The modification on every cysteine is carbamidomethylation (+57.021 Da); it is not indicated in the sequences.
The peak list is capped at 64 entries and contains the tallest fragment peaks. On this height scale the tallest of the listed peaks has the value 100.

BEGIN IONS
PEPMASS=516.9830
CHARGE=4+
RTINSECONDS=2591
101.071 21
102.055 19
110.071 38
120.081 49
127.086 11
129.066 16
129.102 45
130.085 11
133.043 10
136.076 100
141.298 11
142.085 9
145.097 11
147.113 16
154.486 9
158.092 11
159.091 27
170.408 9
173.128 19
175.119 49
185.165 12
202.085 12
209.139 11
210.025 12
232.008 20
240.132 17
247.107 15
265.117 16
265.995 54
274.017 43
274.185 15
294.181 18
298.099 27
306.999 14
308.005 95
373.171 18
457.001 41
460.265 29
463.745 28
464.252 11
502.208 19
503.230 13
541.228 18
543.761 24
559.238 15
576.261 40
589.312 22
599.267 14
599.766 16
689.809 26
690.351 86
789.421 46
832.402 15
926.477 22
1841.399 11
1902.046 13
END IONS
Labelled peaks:
* 175.119 = y1 +R
* 274.185 = y2 +V
* 460.265 = y3 +W
* 589.312 = y4 +E
* 690.351 = y5 +T
* 789.421 = y6 +V
* 926.477 = y7 +H
* 463.745 = y7^2
* 543.761 = y8^2 +C
* 689.809 = y10^2 +YE
* 373.171 = b3 +KED
* 502.208 = b4 +E
* 559.238 = b5 +G
* 158.092 = y1-NH3
* 599.267 = y9-H2O^2
* 599.766 = y9-NH3^2
* 240.132 = b2-H2O
* 541.228 = b5-H2O
* 101.071 = imm. Q
* 102.055 = imm. E
* 110.071 = imm. H
* 133.043 = imm. C(cam)
* 136.076 = imm. Y
* 159.091 = imm. W
Possible peptides:
  KEDEGQYECHVTEWVR - 99%
Molecular formula: C88H129N25O31S | Theoretical neutral mass: 2063.9007 Da | Precursor mass error: +1.1 ppm | Matched intensity: 49% | Bond coverage: 12 of 15

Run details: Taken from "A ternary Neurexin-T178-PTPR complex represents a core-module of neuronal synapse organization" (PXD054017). Organisms in this study: Mus musculus and Rattus norvegicus. enzyme=trypsin.